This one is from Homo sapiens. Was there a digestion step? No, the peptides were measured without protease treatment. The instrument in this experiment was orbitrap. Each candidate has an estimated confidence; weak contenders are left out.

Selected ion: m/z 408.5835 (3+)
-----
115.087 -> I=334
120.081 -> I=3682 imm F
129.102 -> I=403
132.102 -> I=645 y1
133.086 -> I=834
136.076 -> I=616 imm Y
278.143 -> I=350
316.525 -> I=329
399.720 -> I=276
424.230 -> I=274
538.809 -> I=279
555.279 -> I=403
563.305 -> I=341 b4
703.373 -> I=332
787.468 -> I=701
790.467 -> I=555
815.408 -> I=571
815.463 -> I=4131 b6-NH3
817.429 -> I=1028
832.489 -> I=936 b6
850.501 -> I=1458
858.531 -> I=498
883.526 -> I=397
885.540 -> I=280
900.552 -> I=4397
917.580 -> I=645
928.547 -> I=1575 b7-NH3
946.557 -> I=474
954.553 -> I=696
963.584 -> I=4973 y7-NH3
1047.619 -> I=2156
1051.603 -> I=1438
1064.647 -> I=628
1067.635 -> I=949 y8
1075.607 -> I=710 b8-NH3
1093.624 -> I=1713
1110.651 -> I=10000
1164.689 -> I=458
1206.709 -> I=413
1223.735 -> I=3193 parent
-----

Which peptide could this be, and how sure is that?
{"RSYRLRLFL": "99%"}

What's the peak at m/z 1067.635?
m/z 1067.635 is labelled y8, which refers to the last 8 residues (SYRLRLFL), charge 1+.